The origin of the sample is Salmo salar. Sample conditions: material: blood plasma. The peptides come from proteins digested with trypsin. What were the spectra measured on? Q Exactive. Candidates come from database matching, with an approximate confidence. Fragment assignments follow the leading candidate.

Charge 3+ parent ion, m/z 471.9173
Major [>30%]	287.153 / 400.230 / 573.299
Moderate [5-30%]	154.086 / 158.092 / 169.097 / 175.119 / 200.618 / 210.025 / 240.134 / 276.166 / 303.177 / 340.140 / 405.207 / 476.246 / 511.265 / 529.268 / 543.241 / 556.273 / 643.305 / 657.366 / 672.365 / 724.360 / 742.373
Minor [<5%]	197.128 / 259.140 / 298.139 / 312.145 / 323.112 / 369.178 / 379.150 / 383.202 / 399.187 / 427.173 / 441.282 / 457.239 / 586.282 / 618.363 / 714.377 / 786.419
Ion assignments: y1 175.119, y2 276.166, y3 405.207, y4 476.246, y5 573.299, y5^2 287.153, y6 672.365, b5 457.239, b6 586.282, b7 643.305, b8 742.373, y1-NH3 158.092, y2-NH3 259.140, y5-NH3 556.273, b3-NH3 240.134, b8-H2O 724.360, a8 714.377, internal-PA 169.097, internal-VP 197.128, internal-PAE 298.139, internal-PAET 399.187
Likeliest peptide: AKGAEEGVVPAETR
Est. probability: 0.99
Competing matches: none found
Modified residues: none
Mass error: +2.9 ppm
Backbone bonds with an ion: 9 of 13
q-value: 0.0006
Termini: one end was not made by the enzyme